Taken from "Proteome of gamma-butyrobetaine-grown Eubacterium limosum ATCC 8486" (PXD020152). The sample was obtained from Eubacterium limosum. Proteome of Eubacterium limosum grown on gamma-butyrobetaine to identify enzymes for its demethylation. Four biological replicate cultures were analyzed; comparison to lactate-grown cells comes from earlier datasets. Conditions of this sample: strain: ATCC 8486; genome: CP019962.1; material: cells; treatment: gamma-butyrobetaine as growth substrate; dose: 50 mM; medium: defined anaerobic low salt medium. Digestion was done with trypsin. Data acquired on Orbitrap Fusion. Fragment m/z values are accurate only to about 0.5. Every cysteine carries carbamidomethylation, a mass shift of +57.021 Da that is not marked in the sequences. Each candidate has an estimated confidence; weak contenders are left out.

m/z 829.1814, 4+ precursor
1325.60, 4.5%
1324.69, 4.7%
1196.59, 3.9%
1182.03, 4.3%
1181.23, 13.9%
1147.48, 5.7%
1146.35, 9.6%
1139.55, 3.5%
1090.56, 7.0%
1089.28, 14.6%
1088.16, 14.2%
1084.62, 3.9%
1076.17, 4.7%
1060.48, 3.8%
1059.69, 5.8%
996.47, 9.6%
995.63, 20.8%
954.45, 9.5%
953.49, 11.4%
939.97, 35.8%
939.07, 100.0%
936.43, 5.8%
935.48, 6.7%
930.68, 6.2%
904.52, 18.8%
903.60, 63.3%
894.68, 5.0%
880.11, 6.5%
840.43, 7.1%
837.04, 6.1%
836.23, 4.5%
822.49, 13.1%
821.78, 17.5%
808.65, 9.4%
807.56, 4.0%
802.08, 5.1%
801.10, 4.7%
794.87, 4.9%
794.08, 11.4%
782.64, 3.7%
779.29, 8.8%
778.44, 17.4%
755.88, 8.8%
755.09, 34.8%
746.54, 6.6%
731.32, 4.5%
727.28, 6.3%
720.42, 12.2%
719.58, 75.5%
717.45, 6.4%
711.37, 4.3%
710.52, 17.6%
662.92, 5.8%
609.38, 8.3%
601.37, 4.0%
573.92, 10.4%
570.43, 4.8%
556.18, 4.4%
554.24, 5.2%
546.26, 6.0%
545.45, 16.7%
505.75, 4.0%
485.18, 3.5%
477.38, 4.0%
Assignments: 601.37 is y5, 1089.28 is y9, 545.45 is y9++, 1146.35 is y10, 573.92 is y10++, 609.38 is y11++, 778.44 is y14++, 821.78 is y15++, 903.60 is y16++, 939.07 is y17++, 995.63 is y18++, 1088.16 is y20++, 1181.23 is y22++, 727.28 is b7, 840.43 is b8, 953.49 is b9, 1139.55 is b11, 1196.59 is b12, 1324.69 is b13, 719.58 is b14++, 755.09 is b15++, 1084.62 is b21++, 935.48 is b9-H2O, 1147.48 is y10 iso1, 1325.60 is b13 iso1
Proposed peptides:
  QAIIDSVLLGEGQLAYSPLQAGPYNNPDIEK	0.90
Formula: C148H233N37O49; Mass error: +2.6 ppm; Share of listed intensity explained: 62%; Backbone bonds with an ion: 14 of 30; Neutral mass: 3312.696 Da; Residues the ladder does not order: Q1-V7, G10-E11, P18-Q20, P23-N26, P27-K31